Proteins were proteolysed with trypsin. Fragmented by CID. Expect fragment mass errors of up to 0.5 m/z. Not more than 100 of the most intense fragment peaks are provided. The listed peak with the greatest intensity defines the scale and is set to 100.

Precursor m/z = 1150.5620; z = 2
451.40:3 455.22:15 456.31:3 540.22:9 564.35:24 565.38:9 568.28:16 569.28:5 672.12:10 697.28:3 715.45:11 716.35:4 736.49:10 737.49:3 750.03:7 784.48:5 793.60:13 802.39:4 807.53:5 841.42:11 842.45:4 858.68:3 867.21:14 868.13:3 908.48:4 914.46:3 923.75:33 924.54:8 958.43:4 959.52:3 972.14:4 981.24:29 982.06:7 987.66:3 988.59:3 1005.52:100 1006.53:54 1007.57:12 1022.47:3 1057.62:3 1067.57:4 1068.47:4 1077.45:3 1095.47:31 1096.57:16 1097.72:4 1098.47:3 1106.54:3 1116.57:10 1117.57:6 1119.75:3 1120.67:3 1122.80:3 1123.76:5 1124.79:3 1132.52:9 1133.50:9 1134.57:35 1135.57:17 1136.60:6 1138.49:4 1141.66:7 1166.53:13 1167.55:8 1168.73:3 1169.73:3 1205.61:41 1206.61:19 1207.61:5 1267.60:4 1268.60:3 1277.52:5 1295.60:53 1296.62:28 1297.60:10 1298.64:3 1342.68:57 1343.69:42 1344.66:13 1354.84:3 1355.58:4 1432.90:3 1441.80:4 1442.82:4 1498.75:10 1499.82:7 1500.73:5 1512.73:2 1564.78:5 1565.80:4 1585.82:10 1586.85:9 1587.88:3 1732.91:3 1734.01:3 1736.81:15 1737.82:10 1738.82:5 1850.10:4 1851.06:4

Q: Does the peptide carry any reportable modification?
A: Reportable modification: yes; cyclisation to pyroglutamate on the N-terminus.

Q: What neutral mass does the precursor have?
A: The value is 2299.109 Da, the product of (m/z − 1.00728) and 2.

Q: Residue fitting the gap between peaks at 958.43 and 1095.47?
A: A residue mass of 137.06, that of histidine (H), matches the observed gap of 137.04.

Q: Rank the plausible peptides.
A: (-17.03)-QIDDIFSGVHAEPTAGDIIYR
How sure: 0.99

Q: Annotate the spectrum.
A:
451.40  y3
564.35  y4
736.49  y6
807.53  y7
908.48  y8
1005.52  y9
1134.57  y10
1205.61  y11
1342.68  y12
672.12  y12++
1441.80  y13
1498.75  y14
750.03  y14++
1585.82  y15
793.60  y15++
1732.91  y16
867.21  y16++
923.75  y17++
981.24  y18++
455.22  b4
568.28  b5
715.45  b6
802.39  b7
958.43  b9
1095.47  b10
1166.53  b11
1295.60  b12
1564.78  b15
1736.81  b17
988.59  y9-NH3
1116.57  y10-H2O
697.28  b6-H2O
841.42  b8-H2O
1077.45  b10-H2O
1277.52  b12-H2O
540.22  a5
1267.60  a12
1141.66  p-H2O++
456.31  b4 M+1
565.38  y4 M+1
569.28  b5 M+1
716.35  b6 M+1
737.49  y6 M+1
959.52  b9 M+1
1006.53  y9 M+1
1096.57  b10 M+1
1135.57  y10 M+1
1167.55  b11 M+1
1206.61  y11 M+1
1296.62  b12 M+1
1343.69  y12 M+1
1442.82  y13 M+1
1499.82  y14 M+1
1565.80  b15 M+1
1586.85  y15 M+1
1734.01  y16 M+1
1737.82  b17 M+1

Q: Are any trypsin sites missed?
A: None.

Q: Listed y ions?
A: y3, y4, y6, y7, y8, y9, y10, y11, y12, y13, y14, y15, y16, y17 and y18.

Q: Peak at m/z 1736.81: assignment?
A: The peak at m/z 1736.81 comes from b17, that is, the first 17 residues (QIDDIFSGVHAEPTAGD), charge 1+.